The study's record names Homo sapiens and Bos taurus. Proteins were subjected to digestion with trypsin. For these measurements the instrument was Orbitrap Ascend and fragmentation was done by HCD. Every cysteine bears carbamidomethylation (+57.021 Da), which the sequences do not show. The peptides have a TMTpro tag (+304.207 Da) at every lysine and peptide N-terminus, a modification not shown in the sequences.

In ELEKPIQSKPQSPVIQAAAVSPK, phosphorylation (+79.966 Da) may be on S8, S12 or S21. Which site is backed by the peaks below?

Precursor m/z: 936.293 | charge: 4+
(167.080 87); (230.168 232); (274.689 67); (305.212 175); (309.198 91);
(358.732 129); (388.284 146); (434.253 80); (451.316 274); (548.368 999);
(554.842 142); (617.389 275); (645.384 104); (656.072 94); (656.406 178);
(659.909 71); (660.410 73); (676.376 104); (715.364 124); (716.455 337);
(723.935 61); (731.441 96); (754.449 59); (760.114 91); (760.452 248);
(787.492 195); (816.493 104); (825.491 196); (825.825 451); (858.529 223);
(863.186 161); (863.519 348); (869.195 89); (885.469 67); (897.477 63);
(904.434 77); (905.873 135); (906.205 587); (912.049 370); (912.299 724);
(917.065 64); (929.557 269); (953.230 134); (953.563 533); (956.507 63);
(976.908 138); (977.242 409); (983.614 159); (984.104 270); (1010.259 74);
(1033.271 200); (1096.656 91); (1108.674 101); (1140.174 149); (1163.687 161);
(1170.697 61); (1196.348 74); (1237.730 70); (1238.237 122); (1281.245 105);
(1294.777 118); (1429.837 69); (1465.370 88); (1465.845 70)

ion(s): b14^3+ at 825.491, b15^3+ at 863.186 and b19^3+ at 976.908 | fits: S21 | does not fit: S12. On the basis of b14^3+ at 825.491, b15^3+ at 863.186 and b19^3+ at 976.908, the site that fits is S21, not S8. It sits on S21: ELEKPIQSKPQSPVIQAAAVS(ph)PK.

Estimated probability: 99%
Explained peaks: 451.316 [y1]; 548.368 [y2]; 274.689 [y2^2+]; 715.364 [y3]; 885.469 [y5]; 956.507 [y6]; 434.253 [b1]; 676.376 [b3]; 1108.674 [b4]; 554.842 [b4^2+]; 659.909 [b6^2+]; 723.935 [b7^2+]; 656.072 [b9^3+]; 760.114 [b12^3+]; 1237.730 [b14^2+]; 825.491 [b14^3+]; 863.186 [b15^3+]; 905.873 [b16^3+]; 929.557 [b17^3+]; 953.230 [b18^3+]; 976.908 [b19^3+]; 617.389 [y3-98]; 309.198 [y3-98^2+]; 716.455 [y4-98]; 358.732 [y4-98^2+]; 787.492 [y5-98]; 858.529 [y6-98]; 1170.697 [y9-98]; 1163.687 [y17-98^2+]; 1429.837 [b7-17]; 305.212 [tag ion]; 656.406 [b9^3+ M+1]; 660.410 [b6^2+ M+1]; 825.825 [b14^3+ M+1]; 863.519 [b15^3+ M+1]; 977.242 [b19^3+ M+1]; 1238.237 [b14^2+ M+1]